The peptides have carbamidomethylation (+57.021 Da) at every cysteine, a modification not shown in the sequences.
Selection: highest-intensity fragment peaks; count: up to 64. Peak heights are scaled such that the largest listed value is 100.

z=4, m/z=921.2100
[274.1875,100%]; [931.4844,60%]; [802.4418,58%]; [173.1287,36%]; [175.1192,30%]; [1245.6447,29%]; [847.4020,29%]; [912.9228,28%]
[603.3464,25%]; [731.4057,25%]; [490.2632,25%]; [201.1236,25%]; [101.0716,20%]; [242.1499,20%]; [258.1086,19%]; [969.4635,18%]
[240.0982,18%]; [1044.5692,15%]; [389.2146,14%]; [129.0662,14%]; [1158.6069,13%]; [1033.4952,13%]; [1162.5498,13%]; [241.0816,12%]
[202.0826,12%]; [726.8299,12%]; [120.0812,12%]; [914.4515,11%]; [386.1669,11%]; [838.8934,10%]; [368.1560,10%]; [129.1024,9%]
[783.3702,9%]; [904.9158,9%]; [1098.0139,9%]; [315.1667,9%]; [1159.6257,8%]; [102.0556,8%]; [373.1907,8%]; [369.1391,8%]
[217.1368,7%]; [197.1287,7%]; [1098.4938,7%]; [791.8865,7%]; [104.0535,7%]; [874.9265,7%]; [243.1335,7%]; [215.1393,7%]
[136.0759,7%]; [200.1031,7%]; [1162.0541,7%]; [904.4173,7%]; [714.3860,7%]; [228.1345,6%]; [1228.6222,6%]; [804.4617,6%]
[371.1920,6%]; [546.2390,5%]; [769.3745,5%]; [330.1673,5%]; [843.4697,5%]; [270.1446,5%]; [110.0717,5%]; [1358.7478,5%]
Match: SLEDTKNRYCGQLQMIQEQISNLEAQITDVR selected as M+1 [probable, 90%]
Calculated mass: 3679.7934 Da
Peak labels: 175.1192 y1, 274.1875 y2, 389.2146 y3, 490.2632 y4, 603.3464 y5, 731.4057 y6, 802.4418 y7, 931.4844 y8, 1044.5692 y9, 1158.6069 y10, 1245.6447 y11, 201.1236 b2, 330.1673 b3, 546.2390 b5, 726.8299 b12²⁺, 783.3702 b13²⁺, 847.4020 b14²⁺, 912.9228 b15²⁺, 969.4635 b16²⁺, 1033.4952 b17²⁺, 1098.0139 b18²⁺, 1162.0541 b19²⁺, 914.4515 y8-NH3, 1228.6222 y11-NH3, 838.8934 b14-NH3²⁺, 904.4173 b15-NH3²⁺, 173.1287 a2, 197.1287 internal IT-H2O, 200.1031 internal AQ, 202.0826 internal SN, 215.1393 internal IT, 228.1345 internal NL, 240.0982 internal QE-H2O, 242.1499 internal QL, 243.1335 internal LE, 258.1086 internal QE, 315.1667 internal ISN, 368.1560 internal QEQ-H2O, 371.1920 internal IQE, 373.1907 internal LQM, 386.1669 internal QEQ, 101.0716 imm(Q), 102.0556 imm(E), 104.0535 imm(M), 136.0759 imm(Y), 904.9158 b15-NH3²⁺+i, 1162.5498 b19²⁺+i

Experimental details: organism=Homo sapiens. Enzymatic digestion was performed using trypsin. Fragment ions were generated by HCD.